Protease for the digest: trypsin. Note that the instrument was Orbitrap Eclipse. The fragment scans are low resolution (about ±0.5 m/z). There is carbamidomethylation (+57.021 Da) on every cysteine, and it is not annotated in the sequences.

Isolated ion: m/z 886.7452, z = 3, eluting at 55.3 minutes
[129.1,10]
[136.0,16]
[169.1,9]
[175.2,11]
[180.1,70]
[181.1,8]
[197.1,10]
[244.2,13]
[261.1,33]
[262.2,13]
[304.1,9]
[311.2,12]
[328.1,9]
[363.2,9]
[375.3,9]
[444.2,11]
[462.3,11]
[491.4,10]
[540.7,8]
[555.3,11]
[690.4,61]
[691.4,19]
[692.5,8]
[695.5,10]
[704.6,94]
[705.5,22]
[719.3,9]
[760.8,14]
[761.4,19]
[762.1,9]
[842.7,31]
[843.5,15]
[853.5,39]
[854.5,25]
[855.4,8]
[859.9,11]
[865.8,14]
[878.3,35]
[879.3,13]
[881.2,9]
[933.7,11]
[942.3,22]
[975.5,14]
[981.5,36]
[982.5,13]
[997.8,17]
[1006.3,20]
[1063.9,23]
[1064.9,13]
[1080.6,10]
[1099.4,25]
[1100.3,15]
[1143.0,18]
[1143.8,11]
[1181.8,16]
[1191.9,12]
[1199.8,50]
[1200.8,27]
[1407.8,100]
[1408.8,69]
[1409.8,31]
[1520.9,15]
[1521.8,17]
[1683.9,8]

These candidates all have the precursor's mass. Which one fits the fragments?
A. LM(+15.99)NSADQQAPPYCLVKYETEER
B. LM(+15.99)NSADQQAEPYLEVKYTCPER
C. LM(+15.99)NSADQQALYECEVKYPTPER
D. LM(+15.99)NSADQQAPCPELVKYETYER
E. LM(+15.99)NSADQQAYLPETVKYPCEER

LM(+15.99)NSADQQAYLPETVKYPCEER, option E.

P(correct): 99%
Fragment assignments:
- y(1), 175.2
- y(2), 304.1
- y(5), 690.4
- y(6), 853.5
- y(7), 981.5
- y(7)++, 491.4
- y(8), 1080.6
- y(8)++, 540.7
- y(11), 1407.8
- y(11)++, 704.6
- y(12), 1520.9
- y(12)++, 760.8
- y(13), 1683.9
- y(13)++, 842.7
- y(14)++, 878.3
- y(15)++, 942.3
- y(16)++, 1006.3
- y(17)++, 1063.9
- y(18)++, 1099.4
- y(19)++, 1143.0
- y(19)+++, 762.1
- y(20)++, 1199.8
- b(2), 261.1
- b(3), 375.3
- b(4), 462.3
- b(9), 975.5
- y(11)-H2O++, 695.5
- b(4)-H2O, 444.2
- parent-H2O+++, 881.2
- immonium Y, 136.0
- y(5) isotope, 691.4
- y(6) isotope, 854.5
- y(7) isotope, 982.5
- y(11) isotope, 1408.8
- y(12) isotope, 1521.8